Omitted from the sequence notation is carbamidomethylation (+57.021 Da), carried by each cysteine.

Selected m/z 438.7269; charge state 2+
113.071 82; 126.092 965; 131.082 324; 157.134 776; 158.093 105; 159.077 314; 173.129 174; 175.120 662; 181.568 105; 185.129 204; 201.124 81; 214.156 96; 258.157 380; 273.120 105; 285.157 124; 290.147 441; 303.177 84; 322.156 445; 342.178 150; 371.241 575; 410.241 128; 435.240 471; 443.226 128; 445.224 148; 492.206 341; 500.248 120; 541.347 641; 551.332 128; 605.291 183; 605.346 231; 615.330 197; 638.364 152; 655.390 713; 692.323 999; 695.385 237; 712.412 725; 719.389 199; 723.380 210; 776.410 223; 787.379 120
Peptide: ALSLSDDR (confident)
Mods: none | Formula: C35H61N11O15 | Calculated mass: 875.4349 Da | Precursor error: +5.0 ppm | Measured neutral mass: 875.439 Da | Specificity: one end was not made by the enzyme | Order not fixed by the main ion series: A1-L2, S5-D6
Fragment assignments:
m/z 692.323: y6
m/z 157.134: a2
m/z 175.120: y1
m/z 290.147: y2
m/z 492.206: y4
m/z 185.129: b2
m/z 605.291: y5
m/z 158.093: y1-17
m/z 273.120: y2-17

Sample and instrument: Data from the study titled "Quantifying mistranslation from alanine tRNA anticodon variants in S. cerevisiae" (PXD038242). The sample under study is from Saccharomyces cerevisiae. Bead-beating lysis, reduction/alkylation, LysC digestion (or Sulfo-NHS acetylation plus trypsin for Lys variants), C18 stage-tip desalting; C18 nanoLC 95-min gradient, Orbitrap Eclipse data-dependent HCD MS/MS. Proteolysis was carried out with trypsin. Measured on Orbitrap Eclipse (HCD).